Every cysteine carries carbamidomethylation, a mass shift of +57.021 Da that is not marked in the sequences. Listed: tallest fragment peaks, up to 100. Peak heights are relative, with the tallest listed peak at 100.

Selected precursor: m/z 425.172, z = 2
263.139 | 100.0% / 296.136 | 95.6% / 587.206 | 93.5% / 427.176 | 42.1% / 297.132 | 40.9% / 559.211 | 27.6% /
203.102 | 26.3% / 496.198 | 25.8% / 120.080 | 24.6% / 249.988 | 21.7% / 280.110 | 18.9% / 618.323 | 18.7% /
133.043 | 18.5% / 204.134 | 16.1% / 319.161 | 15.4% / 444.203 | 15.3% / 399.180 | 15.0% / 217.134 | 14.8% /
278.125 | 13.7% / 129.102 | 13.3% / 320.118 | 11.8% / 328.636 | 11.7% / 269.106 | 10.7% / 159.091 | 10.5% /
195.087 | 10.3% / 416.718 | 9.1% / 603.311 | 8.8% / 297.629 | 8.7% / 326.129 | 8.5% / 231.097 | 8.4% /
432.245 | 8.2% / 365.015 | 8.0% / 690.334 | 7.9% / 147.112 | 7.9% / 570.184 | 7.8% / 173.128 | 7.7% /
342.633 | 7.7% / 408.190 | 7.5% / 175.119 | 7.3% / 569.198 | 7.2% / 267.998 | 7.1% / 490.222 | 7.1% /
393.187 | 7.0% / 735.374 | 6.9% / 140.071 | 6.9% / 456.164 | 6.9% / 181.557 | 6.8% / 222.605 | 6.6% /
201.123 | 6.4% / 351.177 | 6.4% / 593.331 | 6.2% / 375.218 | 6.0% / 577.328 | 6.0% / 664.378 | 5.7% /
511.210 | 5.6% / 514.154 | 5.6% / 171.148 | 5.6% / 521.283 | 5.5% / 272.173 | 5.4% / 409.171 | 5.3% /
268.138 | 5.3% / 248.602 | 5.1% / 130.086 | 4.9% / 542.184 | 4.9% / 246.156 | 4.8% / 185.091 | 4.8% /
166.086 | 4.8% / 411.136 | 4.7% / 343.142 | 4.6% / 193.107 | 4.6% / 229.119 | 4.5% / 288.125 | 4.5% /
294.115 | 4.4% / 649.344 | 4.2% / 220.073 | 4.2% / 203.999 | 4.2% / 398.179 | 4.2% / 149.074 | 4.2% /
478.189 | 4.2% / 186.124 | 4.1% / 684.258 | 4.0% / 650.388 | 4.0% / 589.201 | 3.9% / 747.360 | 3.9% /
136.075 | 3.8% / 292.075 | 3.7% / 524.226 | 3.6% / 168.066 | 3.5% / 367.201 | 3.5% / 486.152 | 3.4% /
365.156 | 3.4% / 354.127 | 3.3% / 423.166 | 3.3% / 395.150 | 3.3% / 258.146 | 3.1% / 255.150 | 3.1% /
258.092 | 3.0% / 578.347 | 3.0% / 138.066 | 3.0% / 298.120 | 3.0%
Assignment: TGHMCPF
Confidence: moderate, 75%
Neutral mass: 848.329 Da
Annotated peaks: 120.080 Imm-F; 133.043 Imm-C(cam); 166.086 y1; 263.139 y2; 268.138 a3; 278.125 b3-H2O; 296.136 b3; 326.129 internal-GHM; 342.633 b6++; 399.180 a4; 423.166 y3; 427.176 b4; 559.211 a5; 569.198 b5-H2O; 587.206 b5; 684.258 b6

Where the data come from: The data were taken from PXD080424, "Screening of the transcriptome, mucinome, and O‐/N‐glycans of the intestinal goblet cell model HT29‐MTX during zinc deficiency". Sampled organism(s): Homo sapiens. Protease: trypsin. MS instrument: Orbitrap Eclipse | fragmentation: HCD.